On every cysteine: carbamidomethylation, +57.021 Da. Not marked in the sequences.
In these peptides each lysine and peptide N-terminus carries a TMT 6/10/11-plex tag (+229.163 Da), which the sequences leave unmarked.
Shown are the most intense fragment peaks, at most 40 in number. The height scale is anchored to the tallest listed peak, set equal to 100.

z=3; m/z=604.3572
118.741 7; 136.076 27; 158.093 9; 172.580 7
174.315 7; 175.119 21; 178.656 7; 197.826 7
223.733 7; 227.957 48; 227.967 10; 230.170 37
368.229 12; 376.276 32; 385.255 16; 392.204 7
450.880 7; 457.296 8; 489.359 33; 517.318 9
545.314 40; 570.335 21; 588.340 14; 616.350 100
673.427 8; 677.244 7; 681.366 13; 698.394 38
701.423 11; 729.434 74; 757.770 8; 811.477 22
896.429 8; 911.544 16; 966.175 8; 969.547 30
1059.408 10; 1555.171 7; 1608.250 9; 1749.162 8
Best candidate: SVEALLSALQNAPLR, 99%
PTMs: only the fixed ones | Elemental formula: C77[13C]4H140N21[15N]O24 | Calculated monoisotopic mass: 1810.0515 Da | Mass error: -1.0 ppm | Bonds covered: 9 of 14 | Protein match: Actin-related protein 2/3 complex subunit 5 (Arpc5, Q9VQD8) | Residues: 50-64 | Species: Drosophila melanogaster | Observed mass: 1810.050 Da | Order taken from the database: S1-E3, S7-A8, N11-A12, P13-L14
Fragment ions: b(4) = 616.350; b(5) = 729.434; b(3) = 545.314; y(6) = 698.394; whole tag = 230.170; y(9) = 969.547; y(7) = 811.477; y(1) = 175.119; y(5) = 570.335; y(3) = 385.255; b(7)-H2O = 911.544; y(6)-NH3 = 681.366; y(3)-NH3 = 368.229; a(3) = 517.318; y(1)-NH3 = 158.093

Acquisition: Taxon: Drosophila melanogaster. Digestion enzyme: trypsin. Acquired on Orbitrap Fusion with HCD.